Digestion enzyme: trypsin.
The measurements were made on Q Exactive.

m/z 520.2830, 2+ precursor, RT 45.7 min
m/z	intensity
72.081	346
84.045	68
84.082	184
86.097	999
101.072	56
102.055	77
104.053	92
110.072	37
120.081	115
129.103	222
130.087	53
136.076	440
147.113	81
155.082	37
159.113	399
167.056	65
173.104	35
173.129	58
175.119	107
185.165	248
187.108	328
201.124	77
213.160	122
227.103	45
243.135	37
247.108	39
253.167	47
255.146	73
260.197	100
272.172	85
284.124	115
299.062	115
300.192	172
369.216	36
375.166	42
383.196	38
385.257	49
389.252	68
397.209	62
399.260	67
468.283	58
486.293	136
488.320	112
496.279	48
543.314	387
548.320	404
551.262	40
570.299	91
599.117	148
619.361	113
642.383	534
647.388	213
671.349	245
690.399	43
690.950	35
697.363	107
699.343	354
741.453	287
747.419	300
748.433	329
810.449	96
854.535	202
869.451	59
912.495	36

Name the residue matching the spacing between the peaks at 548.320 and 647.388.
The distance between the peaks is 99.068, which fits the residue mass of valine (V), 99.068.

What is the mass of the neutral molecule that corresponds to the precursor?
1038.551 Da = 2 × (m/z − 1.00728).

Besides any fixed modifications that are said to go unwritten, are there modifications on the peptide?
No modification to report.

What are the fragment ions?
| m/z | ion |
|---|---|
| 175.119 | y1 +R |
| 272.172 | y2 +P |
| 385.257 | y3 +I |
| 548.320 | y4 +Y |
| 647.388 | y5 +V |
| 748.433 | y6 +T |
| 255.146 | y2-NH3 |
| 375.166 | b4-H2O |
| 101.072 | a2 |
| 72.081 | V immonium |
| 86.097 | L/I immonium |
| 136.076 | Y immonium |

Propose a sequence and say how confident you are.
AGYTVYIPR - near certain
Further peaks fit a co-eluting peptide: SVIVVGPELK, charge 2, m/z 520.82; its peaks: y1 147.113, b2 187.108, y2 260.197, b3 300.192, b4 399.260, y4 486.293, y5 543.314, y6 642.383, y7 741.453, y8 854.535